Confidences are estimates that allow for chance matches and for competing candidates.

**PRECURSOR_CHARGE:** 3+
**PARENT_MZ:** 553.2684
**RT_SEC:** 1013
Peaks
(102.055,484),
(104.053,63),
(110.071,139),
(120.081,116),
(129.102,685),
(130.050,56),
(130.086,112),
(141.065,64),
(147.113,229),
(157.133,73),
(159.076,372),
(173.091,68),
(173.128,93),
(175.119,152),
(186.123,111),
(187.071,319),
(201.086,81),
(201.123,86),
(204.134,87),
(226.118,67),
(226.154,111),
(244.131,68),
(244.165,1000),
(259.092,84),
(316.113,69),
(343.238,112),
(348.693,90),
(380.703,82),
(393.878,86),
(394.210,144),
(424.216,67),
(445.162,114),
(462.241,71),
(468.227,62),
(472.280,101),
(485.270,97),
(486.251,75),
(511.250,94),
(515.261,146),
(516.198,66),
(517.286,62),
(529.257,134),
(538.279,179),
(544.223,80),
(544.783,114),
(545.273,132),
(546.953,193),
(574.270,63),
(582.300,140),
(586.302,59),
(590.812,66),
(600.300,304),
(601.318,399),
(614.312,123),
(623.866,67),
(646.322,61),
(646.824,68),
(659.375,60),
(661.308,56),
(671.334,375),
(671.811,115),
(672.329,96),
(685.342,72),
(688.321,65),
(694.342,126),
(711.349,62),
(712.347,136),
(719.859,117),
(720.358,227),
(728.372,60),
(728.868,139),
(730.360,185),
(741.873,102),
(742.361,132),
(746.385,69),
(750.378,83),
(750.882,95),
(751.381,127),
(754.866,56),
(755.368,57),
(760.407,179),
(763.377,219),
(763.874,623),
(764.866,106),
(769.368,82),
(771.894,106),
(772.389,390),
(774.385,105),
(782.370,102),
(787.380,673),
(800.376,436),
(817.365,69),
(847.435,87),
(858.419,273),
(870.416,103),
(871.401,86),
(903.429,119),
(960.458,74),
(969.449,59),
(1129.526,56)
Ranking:
#1 DADKVAAEAGEEEVPK	99%
Modified residues: none
Elemental formula: C69H112N18O29
Calculated mass: 1656.7843 Da
Error: -0.5 ppm
Bond coverage: 13 of 15
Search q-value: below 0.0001
Protein: Ion transport 2 domain protein (Amuc_0236, B2UMD0)
Residues: 241-256
Residues the ladder does not order: D3-V5
Fragment ions: 147.113 [y1], 244.165 [y2], 343.238 [y3], 472.280 [y4], 601.318 [y5], 730.360 [y6], 787.380 [y7], 858.419 [y8], 1129.526 [y11], 771.894 [y15^2], 187.071 [b2], 529.257 [b5], 600.300 [b6], 671.334 [b7], 800.376 [b8], 129.102 [y1-18], 130.086 [y1-17], 226.154 [y2-18], 712.347 [y6-18], 769.368 [y7-18], 969.449 [y9-18], 763.377 [y15-17^2], 511.250 [b5-18], 782.370 [b8-18], 159.076 [a2], 173.091 [AE-28 internal], 201.086 [AE internal], 244.131 [DK internal], 259.092 [EE internal], 316.113 [GEE internal], 102.055 [imm E]

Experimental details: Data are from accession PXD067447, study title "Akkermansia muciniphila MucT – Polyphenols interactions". The origin of the sample is Akkermansia muciniphila ATCC BAA-835. Conditions of this sample: strain: MucT (ATCC BAA-835); material: cells; medium: basal medium; treatment: vehicle control; time: 12 h. Peptides were generated by digestion with trypsin. Acquisition: HCD on Orbitrap Exploris 480.